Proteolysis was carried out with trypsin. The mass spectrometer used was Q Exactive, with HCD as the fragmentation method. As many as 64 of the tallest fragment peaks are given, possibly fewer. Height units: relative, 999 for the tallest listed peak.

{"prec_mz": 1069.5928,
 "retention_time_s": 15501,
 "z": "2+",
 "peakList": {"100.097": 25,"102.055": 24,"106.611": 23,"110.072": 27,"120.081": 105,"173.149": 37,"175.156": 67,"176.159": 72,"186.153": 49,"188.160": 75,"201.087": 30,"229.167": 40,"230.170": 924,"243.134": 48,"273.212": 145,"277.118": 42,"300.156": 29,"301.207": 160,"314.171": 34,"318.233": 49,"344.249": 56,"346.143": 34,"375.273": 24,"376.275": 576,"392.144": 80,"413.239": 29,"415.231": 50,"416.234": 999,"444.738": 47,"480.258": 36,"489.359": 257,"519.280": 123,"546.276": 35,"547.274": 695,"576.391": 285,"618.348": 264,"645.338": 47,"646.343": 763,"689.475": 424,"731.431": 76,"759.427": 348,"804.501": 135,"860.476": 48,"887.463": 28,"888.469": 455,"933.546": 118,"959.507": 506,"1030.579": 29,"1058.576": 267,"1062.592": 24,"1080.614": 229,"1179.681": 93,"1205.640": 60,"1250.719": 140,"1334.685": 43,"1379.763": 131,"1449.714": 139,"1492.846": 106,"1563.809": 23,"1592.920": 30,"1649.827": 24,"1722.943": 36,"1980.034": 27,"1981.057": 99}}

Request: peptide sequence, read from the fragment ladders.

Precursor record: m/z 1069.5928 | charge 2+ | neutral mass 2137.171 Da.

y ladder from the C-terminus, baseline water + proton = 19.018:
y1 376.275: +357.257 = K(+229.16)
y2 489.359: +113.084 = L/I
y3 576.391: +87.032 = S
y4 689.475: +113.084 = L/I
y5 804.501: +115.026 = D
y6 933.546: +129.045 = E
y7 1080.614: +147.068 = F
y8 1179.681: +99.067 = V
y9 1250.719: +71.038 = A
y10 1379.763: +129.044 = E
y11 1492.846: +113.083 = L/I
y13 1722.943: +230.097 = tentatively E + T, or M + V, order unknown
The whole peptide (MH+) lies 415.24 above the last y ion, matching tentatively W, or A + D, or E + G, after taking off the terminal +229.16, order unknown

b ladder from the N-terminus, baseline proton = 1.007:
b1 301.207: +300.200 = A with the terminal +229.16
b2 416.234: +115.027 = D
b3 547.274: +131.040 = M
b4 646.343: +99.069 = V
b5 759.427: +113.084 = L/I
b6 888.469: +129.042 = E
b7 959.507: +71.038 = A
b8 1058.576: +99.069 = V
b9 1205.640: +147.064 = F
b10 1334.685: +129.045 = E
b11 1449.714: +115.029 = D
b13 1649.827: +200.113 = tentatively L/I + S, or T + V, order unknown
Subtracting water and the last b ion from MH+: 470.34 = tentatively K(+229.16) + L/I, order unknown

Assigned peptide [+229.1629]-ADMVIEAVFEDLSLK[+229.1629], theoretical mass 2137.175 Da. Telling L from I takes more than these masses.

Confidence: 0.99
Fragment annotation:
ion	m/z
b2	416.234
intact tag	230.170
b4	646.343
b3	547.274
y1	376.275
b7	959.507
b6	888.469
y4	689.475
b5	759.427
y3	576.391
b8	1058.576
a4	618.348
y2	489.359
y7	1080.614
b1	301.207
a1	273.212
y9	1250.719
b11	1449.714
y5	804.501
y10	1379.763
a3	519.280
y6	933.546
y11	1492.846
Imm-F	120.081
y8	1179.681
int. FED	392.144
a5	731.431
b9	1205.640
a6	860.476
int. IE	243.134
b10	1334.685
int. FE	277.118
y13	1722.943
int. DMV	346.143
int. IEA	314.171
int. EA	201.087
a8	1030.579
int. EAV	300.156
int. VIEA	413.239
b13	1649.827
Imm-E	102.055